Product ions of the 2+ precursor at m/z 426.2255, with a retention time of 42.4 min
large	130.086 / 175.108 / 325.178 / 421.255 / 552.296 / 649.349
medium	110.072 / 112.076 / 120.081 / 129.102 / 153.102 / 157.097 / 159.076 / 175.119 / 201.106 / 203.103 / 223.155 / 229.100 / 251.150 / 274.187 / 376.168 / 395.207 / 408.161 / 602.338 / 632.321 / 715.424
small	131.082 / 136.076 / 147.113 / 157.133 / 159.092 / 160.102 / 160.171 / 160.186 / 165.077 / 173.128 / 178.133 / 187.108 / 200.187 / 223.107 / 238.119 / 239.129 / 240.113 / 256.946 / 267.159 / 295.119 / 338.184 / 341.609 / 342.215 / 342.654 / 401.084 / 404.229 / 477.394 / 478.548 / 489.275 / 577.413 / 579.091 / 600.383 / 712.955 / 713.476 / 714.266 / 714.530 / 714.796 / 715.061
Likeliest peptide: TTPMFVR [secure]
Elemental formula: C38H62N10O10S; Theoretical neutral mass: 850.4371 Da; Precursor error: -0.8 ppm; Share of listed intensity explained: 56%; Backbone bonds with an ion: 5 of 6; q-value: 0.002; Protein match: Catalase (A0A0F7SEQ8); Taxon: Phaffia rhodozyma; Precursor neutral mass: 850.436 Da; Residues whose order the peaks leave open: none
Labelled peaks: 120.081 imm(F), 175.108 a2, 175.119 y1, 201.106 int. PM-CO, 203.103 b2, 229.100 int. PM, 274.187 y2, 325.178 y5(2+), 376.168 int. PMF, 404.229 y3-NH3, 421.255 y3, 552.296 y4, 632.321 y5-NH3, 649.349 y5

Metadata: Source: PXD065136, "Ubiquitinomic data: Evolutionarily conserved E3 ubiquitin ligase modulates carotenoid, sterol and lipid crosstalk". Taxon: Phaffia rhodozyma. Recorded for this sample: strain: CBS 6938; genotype: wild type; material: cells; time: 12 h culture; extract: K-ε-GG ubiquitin remnant peptide enrichment. Protease used: trypsin. Run on Q Exactive HF-X, fragmented with HCD.